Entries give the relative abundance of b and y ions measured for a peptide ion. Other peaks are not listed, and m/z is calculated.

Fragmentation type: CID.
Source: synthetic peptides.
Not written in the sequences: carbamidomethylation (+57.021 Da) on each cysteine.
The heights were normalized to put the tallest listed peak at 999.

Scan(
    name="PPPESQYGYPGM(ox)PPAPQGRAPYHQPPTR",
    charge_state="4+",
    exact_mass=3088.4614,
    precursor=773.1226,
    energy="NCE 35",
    mzs=np.array([421.208,470.272,502.264,590.645,636.299,639.656,640.336,691.015,745.369,752.892,764.376,788.411,799.362,818.731,831.387,836.937,856.384,874.073,885.463,958.981,965.793,987.492,1019.447,1036.018,1173.521,1320.557]),
    intensities=np.array([20,30,20,539,20,50,30,509,30,120,20,20,20,10,10,170,70,40,999,30,30,60,350,160,40,70]),
    ann=["b4","y4","y13+++","y16+++","b6","y17+++","y11++","y19+++","y20+++","y13++","y21+++","y14++","b7","y22+++","b23+++","y15++","b8","b24+++","y16++","y17++","y26+++","y18++","b9","y19++","b11","b12"]
)

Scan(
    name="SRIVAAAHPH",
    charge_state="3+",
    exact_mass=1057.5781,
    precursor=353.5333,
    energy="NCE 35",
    mzs=np.array([156.077,195.598,228.650,231.116,244.140,253.130,264.169,266.635,299.687,302.154,335.206,357.224,390.188,403.735,408.230,452.262,456.293,461.226,486.280,527.330,532.263,598.367,603.300,669.404]),
    intensities=np.array([350,290,60,430,240,649,150,659,180,519,190,240,430,480,30,70,749,999,30,839,789,490,410,300]),
    ann=["y1","y3++","b4++","y4++","b2","y2","b5++","y5++","b6++","y6++","b7++","b3","y3","b8++","y8++","b9++","b4","y4","y9++","b5","y5","b6","y6","b7"]
)

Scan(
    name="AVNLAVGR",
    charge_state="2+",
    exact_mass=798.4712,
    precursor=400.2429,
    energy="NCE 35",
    mzs=np.array([171.113,175.119,201.627,232.140,285.156,315.190,331.209,364.724,469.277,515.330,568.345,625.367,629.373]),
    intensities=np.array([280,70,30,230,330,240,420,40,310,220,160,30,999]),
    ann=["b2","y1","y4++","y2","b3","y6++","y3","y7++","b5","y5","b6","b7","y6"]
)

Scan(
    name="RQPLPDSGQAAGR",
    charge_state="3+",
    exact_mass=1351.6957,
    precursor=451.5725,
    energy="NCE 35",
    mzs=np.array([175.119,187.611,191.614,232.140,248.156,251.640,280.151,285.167,296.682,303.178,323.667,354.195,374.215,382.220,397.711,426.222,429.707,486.249,490.251,495.304,502.273,525.770,534.775,559.295,561.289,589.799,646.327,707.383,761.354,794.416,851.437,858.406]),
    intensities=np.array([20,10,90,240,270,90,80,280,40,699,120,40,999,10,260,460,839,20,649,789,250,699,90,140,450,30,70,120,40,70,40,210]),
    ann=["y1","y4++","b3++","y2","b4++","y5++","y6++","b2","b5++","y3","y7++","b6++","y4","b3","b7++","b8++","y9++","y10++","b9++","b4","y5","b10++","y11++","y6","b11++","b12++","y7","b6","y8","b7","b8","y9"]
)

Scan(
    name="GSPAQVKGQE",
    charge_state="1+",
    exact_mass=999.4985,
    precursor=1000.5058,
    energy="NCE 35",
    mzs=np.array([461.235,540.278,560.304,668.373,688.362,725.394,759.400,853.453,856.452]),
    intensities=np.array([370,330,210,150,60,170,30,999,809]),
    ann=["y4","b6","y5","b7","y6","b8","y7","b9","y8"]
)

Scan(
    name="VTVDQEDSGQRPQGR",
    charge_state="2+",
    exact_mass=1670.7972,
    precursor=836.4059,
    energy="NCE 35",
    mzs=np.array([399.720,415.219,443.236,457.252,500.750,543.277,565.271,613.353,629.300,672.320,686.814,736.348,741.411,787.347,798.433,885.465,1000.492,1215.560,1312.613,1497.693]),
    intensities=np.array([20,20,549,320,130,20,20,20,999,20,60,40,20,170,30,509,30,180,20,30]),
    ann=["y7++","b4","y8++","y4","y9++","b5","y10++","y5","y11++","b6","y12++","y13++","y6","b7","y7","y8","y9","b11","b12","b14"]
)

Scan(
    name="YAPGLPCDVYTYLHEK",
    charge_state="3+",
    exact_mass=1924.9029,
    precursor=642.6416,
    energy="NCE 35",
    mzs=np.array([207.111,235.108,502.266,712.829,797.882,846.409]),
    intensities=np.array([69,103,69,276,103,999]),
    ann=["y3++","b2","b5","y11++","y13++","y14++"]
)